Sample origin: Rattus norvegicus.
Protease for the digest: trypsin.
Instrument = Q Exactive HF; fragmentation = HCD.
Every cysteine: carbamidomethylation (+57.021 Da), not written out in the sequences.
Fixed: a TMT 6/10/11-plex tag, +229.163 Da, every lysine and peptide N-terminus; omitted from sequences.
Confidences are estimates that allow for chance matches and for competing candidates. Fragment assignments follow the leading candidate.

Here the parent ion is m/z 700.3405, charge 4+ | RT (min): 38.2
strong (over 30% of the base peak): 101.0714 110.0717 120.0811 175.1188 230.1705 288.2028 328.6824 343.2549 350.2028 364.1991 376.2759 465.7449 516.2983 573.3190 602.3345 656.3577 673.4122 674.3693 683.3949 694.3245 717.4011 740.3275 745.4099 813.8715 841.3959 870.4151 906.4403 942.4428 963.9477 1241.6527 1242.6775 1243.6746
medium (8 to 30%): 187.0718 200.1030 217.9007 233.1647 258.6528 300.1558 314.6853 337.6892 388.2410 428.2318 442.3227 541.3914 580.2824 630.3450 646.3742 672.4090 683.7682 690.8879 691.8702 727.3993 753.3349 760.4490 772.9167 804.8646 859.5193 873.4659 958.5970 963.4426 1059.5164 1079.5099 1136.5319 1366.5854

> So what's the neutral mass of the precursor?
2797.333 Da. Working: subtract the proton mass 1.00728 from the m/z, then multiply by 4.

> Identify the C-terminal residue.
The residue is arginine (R).

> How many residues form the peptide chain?
Residues: 23.

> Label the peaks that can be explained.
175.1188 [y1+ +R], 580.2824 [y4+ +YQN], 694.3245 [y5+ +N], 841.3959 [y6+ +F], 942.4428 [y7+ +T], 1079.5099 [y8+ +H], 1136.5319 [y9+ +G], 1366.5854 [y11+ +DD], 740.3275 [y12++ +L], 813.8715 [y13++ +F], 870.4151 [y14++ +L], 963.4426 [y16++ +GE], 388.2410 [b2+ +SA], 516.2983 [b3+ +Q], 573.3190 [b4+ +G], 674.3693 [b5+ +T], 745.4099 [b6+ +A], 873.4659 [b7+ +Q], 1059.5164 [b9+ +GE], 804.8646 [y13-H2O++], 656.3577 [b5-H2O+], 727.3993 [b6-H2O+], 646.3742 [a5+], 187.0718 [internal-GE], 200.1030 [internal-AQ], 300.1558 [internal-GEL], 101.0714 [imm(Q)], 110.0717 [imm(H)], 120.0811 [imm(F)], 230.1705 [tag ion], 963.9477 [y16++ M+1]

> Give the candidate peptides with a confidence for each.
SAQGTAQGELFLDDGHTFNYQNR
Confidence in the match: confident, 99%

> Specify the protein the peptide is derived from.
Glucosidase II alpha subunit (Ganab, D3ZAN3), residues 857 to 879; the same sequence is also encoded elsewhere (other genes: 1).

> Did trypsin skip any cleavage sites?
Missed cleavages: none.

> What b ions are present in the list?
b2, b3, b4, b5, b6, b7 and b9.